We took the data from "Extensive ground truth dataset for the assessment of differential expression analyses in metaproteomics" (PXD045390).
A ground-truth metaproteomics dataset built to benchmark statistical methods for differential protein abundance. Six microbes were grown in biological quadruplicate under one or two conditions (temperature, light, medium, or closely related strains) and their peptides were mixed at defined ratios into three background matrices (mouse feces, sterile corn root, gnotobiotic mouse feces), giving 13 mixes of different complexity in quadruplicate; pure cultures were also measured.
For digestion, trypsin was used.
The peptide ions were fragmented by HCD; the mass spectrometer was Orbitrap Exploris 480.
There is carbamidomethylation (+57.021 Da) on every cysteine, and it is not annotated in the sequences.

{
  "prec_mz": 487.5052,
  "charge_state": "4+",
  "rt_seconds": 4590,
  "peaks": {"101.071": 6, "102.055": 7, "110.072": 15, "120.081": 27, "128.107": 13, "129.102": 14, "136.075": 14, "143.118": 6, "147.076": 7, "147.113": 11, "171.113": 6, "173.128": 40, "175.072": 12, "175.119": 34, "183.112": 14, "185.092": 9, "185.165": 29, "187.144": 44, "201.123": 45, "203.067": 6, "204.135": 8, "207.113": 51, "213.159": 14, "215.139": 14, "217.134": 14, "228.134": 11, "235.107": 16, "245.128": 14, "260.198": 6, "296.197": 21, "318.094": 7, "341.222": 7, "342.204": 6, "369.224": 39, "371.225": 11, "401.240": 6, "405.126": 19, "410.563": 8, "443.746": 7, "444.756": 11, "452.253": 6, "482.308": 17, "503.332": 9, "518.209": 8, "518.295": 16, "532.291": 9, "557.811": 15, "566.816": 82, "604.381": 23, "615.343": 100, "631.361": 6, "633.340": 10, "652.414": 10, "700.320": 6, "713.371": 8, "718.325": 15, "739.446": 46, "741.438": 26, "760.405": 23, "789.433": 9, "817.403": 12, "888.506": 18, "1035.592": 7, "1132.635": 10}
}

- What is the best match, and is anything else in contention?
  VTISSDDPPFFHTSLKR
Posterior probability: 99%

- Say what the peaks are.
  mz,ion
175.119,y1
503.332,y4
604.381,y5
741.438,y6
371.225,y6^2+
888.506,y7
444.756,y7^2+
518.295,y8^2+
1132.635,y9
566.816,y9^2+
615.343,y10^2+
410.563,y10^3+
817.403,y14^2+
201.123,b2
401.240,b4
718.325,b7
557.811,y9-18^2+
183.112,b2-18
296.197,b3-18
700.320,b7-18
173.128,a2
147.076,internal SS-28
175.072,internal SS
187.144,internal TI-28
203.067,internal SD
215.139,internal TI
217.134,internal PF-28
245.128,internal PF
318.094,internal SDD
405.126,internal SSDD
110.072,Imm-H
120.081,Imm-F

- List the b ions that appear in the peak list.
  b2, b4 and b7.